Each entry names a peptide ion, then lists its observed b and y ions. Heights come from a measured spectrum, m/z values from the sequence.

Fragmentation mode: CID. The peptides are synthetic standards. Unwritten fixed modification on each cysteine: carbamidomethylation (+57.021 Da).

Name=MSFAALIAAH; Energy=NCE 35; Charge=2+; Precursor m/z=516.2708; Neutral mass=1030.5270
156.077;0.07 [y1]
219.080;0.27 [b2]
227.114;0.15 [y2]
262.663;0.02 [y5++]
298.151;0.47 [y3]
333.700;0.02 [y7++]
366.148;0.21 [b3]
407.235;0.28 [y8++]
411.235;0.84 [y4]
437.185;0.40 [b4]
450.751;0.06 [y9++]
508.222;0.14 [b5]
524.319;0.67 [y5]
595.356;1.00 [y6]
621.307;0.41 [b6]
666.393;0.73 [y7]
734.391;0.33 [b7]
805.428;0.14 [b8]
813.462;0.92 [y8]
876.465;0.05 [b9]
900.494;0.37 [y9]

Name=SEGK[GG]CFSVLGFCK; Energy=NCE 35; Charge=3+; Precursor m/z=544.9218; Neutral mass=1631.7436
217.082;0.06 [b2]
307.143;0.02 [y2]
312.662;0.11 [y5++]
338.640;0.03 [b5++]
362.197;0.03 [y6++]
405.713;0.02 [y7++]
412.174;0.04 [b6++]
454.212;0.13 [y3]
455.690;0.10 [b7++]
479.247;0.07 [y8++]
505.224;0.30 [b8++]
511.233;1.00 [y4]
516.241;0.11 [b4]
559.262;0.03 [y9++]
561.766;0.26 [b9++]
590.277;0.06 [b10++]
624.317;0.43 [y5]
663.811;0.02 [b11++]
676.272;0.06 [b5]
680.331;0.01 [y10++]
708.842;0.23 [y11++]
723.386;0.07 [y6]
743.826;0.02 [b12++]
810.418;0.04 [y7]
823.340;0.05 [b6]
910.372;0.03 [b7]
957.486;0.03 [y8]
1009.441;0.07 [b8]

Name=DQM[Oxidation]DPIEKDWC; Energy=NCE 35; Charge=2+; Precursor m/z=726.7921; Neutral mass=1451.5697
244.093;0.07 [b2]
365.128;0.17 [y2]
391.128;0.07 [b3]
474.218;0.01 [y7++]
480.155;0.06 [y3]
506.155;0.28 [b4]
544.732;0.07 [b9++]
603.208;0.03 [b5]
605.249;0.09 [y9++]
608.250;0.41 [y4]
637.772;0.43 [b10++]
669.279;0.12 [y10++]
716.292;0.17 [b6]
737.292;0.23 [y5]
845.335;0.36 [b7]
850.376;0.04 [y6]
947.429;0.63 [y7]
973.430;0.10 [b8]
1062.456;0.22 [y8]
1088.456;0.42 [b9]
1209.491;0.11 [y9]
1274.536;1.00 [b10]